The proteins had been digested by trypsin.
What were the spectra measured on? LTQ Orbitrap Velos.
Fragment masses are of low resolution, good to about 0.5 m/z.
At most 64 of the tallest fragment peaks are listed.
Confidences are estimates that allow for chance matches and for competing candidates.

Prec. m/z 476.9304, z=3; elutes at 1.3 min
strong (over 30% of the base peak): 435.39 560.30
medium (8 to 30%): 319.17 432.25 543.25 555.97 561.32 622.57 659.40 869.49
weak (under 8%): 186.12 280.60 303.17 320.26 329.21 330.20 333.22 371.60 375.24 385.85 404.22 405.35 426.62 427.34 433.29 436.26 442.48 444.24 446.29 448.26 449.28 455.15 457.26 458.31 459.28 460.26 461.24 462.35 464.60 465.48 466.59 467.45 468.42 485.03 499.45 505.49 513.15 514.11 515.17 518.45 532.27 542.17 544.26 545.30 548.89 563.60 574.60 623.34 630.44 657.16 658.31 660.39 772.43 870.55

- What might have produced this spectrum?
  1) GQFAGVPLNLLGDK, probability 0.99

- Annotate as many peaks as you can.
  - 319.17: y3
- 432.25: y4
- 659.40: y6
- 772.43: y7
- 869.49: y8
- 435.39: y8^2
- 548.89: y11^2
- 622.57: y12^2
- 186.12: b2
- 333.22: b3
- 404.22: b4
- 461.24: b5
- 560.30: b6
- 555.97: b11^2
- 444.24: b5-NH3
- 543.25: b6-NH3
- 433.29: y4 13C
- 462.35: b5 13C
- 544.26: b6-NH3 13C
- 561.32: b6 13C
- 660.39: y6 13C
- 870.55: y8 13C

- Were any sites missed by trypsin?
  It has none.

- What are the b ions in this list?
  b2, b3, b4, b5, b6 and b11.

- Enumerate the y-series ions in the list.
  y3, y4, y6, y7, y8, y11 and y12.

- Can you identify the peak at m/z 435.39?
  At m/z 435.39: y8^2, corresponding to the last 8 residues (PLNLLGDK), charge 2+.